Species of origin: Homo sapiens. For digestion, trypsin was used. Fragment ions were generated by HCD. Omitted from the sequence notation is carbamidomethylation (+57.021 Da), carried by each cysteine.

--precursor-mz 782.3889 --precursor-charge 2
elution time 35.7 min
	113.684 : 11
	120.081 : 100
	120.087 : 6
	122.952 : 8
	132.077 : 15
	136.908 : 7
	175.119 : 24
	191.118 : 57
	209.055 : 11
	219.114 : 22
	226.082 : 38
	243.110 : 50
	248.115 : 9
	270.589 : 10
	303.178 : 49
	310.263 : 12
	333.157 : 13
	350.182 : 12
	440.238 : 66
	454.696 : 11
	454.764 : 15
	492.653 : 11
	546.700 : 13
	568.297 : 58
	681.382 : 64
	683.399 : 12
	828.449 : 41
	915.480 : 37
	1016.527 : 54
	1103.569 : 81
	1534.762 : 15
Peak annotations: y1 +R 175.119, y2 +Q 303.178, y3 +H 440.238, y4 +Q 568.297, y5 +L 681.382, y6 +F 828.449, y7 +S 915.480, y8 +T 1016.527, y9 +S 1103.569, b2 +AF 219.114, b3 +N 333.157, a2 191.118, internal-NQ 243.110, imm F 120.081
Call: AFNQSTSFLQHQR (99%)
Elemental formula: C68H102N22O21
Mass error: +2.7 ppm
Explained intensity: 77%
Observed mass: 1562.763 Da
Order not shown by the fragments: A1-F2